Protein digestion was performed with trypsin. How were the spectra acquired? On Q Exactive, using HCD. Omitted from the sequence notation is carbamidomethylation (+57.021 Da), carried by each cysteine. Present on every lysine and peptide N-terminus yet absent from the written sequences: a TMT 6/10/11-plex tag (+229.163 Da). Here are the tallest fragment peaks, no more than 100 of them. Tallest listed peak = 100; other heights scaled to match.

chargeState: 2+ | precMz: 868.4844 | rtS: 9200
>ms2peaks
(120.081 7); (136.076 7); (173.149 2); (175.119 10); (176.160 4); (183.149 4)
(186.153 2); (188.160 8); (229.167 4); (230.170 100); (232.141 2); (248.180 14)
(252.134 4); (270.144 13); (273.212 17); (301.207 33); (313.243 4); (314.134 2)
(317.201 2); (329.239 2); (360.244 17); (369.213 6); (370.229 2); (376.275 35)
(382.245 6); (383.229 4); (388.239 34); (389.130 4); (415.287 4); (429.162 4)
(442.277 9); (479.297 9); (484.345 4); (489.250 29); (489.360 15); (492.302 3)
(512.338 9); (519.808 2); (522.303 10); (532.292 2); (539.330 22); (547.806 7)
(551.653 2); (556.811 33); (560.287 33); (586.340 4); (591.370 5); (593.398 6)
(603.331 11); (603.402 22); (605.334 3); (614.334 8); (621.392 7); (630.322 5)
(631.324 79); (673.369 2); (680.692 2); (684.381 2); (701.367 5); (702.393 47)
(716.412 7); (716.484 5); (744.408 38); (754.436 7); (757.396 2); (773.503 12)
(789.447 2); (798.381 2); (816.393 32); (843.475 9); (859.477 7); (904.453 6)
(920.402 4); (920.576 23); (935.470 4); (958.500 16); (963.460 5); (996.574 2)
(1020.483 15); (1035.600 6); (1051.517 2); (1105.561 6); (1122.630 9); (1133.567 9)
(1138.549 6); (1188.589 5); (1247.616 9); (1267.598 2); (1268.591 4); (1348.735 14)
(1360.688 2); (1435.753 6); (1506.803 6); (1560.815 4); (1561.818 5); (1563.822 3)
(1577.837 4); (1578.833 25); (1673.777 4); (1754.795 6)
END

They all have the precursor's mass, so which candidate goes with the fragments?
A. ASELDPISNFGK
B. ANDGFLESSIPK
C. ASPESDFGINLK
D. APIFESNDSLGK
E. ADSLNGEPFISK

C (ASPESDFGINLK). b and y ions that find a matching peak: 6 for A, 4 for B, 20 for C, 4 for D and 4 for E.

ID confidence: very high
Annotated peaks:
120.08 → imm. F
230.17 → tag ion
273.21 → a1
301.21 → b1
314.13 → int(SPE)
360.24 → a2
370.23 → b2-H2O
376.28 → y1
388.24 → b2
429.16 → int(PESD)
489.36 → y2
586.34 → a4
603.40 → y3
614.33 → b4
673.37 → a5
701.37 → b5
716.48 → y4
773.50 → y5
798.38 → b6-H2O
816.39 → b6
859.48 → precursor-H2O++
920.58 → y6
935.47 → a7
963.46 → b7
1020.48 → b8
1035.60 → y7
1122.63 → y8
1133.57 → b9
1247.62 → b10
1348.74 → y10
1360.69 → b11
1435.75 → y11